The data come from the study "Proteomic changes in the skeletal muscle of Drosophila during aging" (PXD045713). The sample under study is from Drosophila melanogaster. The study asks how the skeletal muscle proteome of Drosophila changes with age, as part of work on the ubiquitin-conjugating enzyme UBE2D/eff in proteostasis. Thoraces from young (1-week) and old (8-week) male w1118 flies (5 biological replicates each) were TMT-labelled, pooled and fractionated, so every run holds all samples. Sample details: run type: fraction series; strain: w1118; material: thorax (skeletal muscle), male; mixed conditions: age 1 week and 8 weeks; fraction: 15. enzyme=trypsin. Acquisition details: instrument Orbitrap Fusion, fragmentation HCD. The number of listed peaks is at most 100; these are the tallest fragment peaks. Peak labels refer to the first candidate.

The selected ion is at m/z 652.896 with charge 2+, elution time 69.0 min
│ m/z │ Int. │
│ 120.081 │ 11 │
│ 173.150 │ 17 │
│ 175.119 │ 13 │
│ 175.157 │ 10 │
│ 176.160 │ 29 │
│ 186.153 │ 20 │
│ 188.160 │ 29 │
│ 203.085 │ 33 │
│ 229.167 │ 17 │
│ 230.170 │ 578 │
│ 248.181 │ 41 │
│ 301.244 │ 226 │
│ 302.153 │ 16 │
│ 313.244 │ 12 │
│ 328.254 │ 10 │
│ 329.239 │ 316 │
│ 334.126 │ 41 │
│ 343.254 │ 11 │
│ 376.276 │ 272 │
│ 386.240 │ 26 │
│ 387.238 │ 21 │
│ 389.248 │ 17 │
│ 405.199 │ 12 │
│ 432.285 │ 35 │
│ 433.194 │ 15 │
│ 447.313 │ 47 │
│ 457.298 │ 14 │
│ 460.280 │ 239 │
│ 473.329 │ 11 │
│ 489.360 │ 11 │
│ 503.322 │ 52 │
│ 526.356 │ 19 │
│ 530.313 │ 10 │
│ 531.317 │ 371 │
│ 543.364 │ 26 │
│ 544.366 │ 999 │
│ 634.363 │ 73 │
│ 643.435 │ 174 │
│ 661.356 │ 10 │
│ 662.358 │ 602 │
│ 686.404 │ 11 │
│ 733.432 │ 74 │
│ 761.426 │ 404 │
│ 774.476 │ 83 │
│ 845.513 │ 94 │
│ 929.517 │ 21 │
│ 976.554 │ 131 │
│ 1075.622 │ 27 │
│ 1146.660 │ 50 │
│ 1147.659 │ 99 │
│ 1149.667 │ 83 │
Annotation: 203.085 (int(MA)) | 230.170 (cleaved tag) | 301.244 (a1) | 302.153 (int(AMV)) | 329.239 (b1) | 334.126 (int(MAM)) | 376.276 (y1) | 432.285 (a2) | 433.194 (int(MAMV)) | 447.313 (y2) | 460.280 (b2) | 503.322 (a3) | 526.356 (y3-H2O) | 531.317 (b3) | 544.366 (y3) | 634.363 (a4) | 643.435 (y4) | 662.358 (b4) | 733.432 (a5) | 761.426 (b5) | 774.476 (y5) | 845.513 (y6) | 929.517 (b7) | 976.554 (y7)
Sequences that fit:
1. [TMT6plex]-VMAMVPAK[TMT6plex] (0.99)
Calculated monoisotopic mass: 1303.7762 Da | Backbone bonds with an ion: 7 of 7 | Order taken from the database: none